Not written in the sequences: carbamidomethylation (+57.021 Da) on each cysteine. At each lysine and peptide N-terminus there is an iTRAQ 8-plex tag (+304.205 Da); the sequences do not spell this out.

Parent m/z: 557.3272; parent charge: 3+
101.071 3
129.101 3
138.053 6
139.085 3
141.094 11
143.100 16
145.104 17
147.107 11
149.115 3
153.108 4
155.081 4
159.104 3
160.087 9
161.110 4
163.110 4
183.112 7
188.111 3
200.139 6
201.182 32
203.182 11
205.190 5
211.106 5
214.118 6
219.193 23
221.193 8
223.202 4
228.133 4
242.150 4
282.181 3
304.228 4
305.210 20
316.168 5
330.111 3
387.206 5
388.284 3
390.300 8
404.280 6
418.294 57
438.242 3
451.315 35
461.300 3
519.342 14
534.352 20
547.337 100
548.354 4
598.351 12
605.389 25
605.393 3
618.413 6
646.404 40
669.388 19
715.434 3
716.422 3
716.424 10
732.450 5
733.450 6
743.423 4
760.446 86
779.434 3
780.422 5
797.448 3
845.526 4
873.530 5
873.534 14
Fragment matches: 451.315: y1 +K, 598.351: y2 +M(ox), 669.388: y3 +A, 797.448: y4 +Q, 418.294: b1 +L, 547.337: b2 +E, 646.404: b3 +V, 760.446: b4 +N, 873.534: b5 +L, 534.352: y2-CH4SO, 605.389: y3-CH4SO, 733.450: y4-CH4SO, 779.434: y4-H2O, 780.422: y4-NH3, 743.423: b4-NH3, 390.300: a1, 519.342: a2, 618.413: a3, 732.450: a4, 200.139: int. NL-CO, 214.118: int. VN, 228.133: int. NL, 242.150: int. LQ, 101.071: immonium Q, 305.210: whole tag
ID: LEVNLQAM(ox)K, 99%
PTMs: oxidation on M8
Formula: C59[13C]14H128N18[15N]2O21S
Theoretical neutral mass: 1668.9694 Da
Share of listed intensity explained: 66%
From protein: Myosin-9 (Myh9, Q8VDD5)
Position in protein: 1558-1566
Taxon: Mus musculus
Order not fixed by the main ion series: none

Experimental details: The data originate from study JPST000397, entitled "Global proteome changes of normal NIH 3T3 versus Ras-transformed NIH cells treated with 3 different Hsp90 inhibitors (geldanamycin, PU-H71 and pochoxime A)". Species of origin: Mus musculus. Sample details: material: cultured fibroblast cells; time: 24 h treatment; medium: DMEM with 10% fetal bovine serum; mixed in run: normal NIH-3T3 and Ras-transformed NIH-3T3 cells treated with vehicle (DMSO), geldanamycin, PU-H71 or pochoxime A. Protease for the digest: trypsin. Spectra from TripleTOF 5600.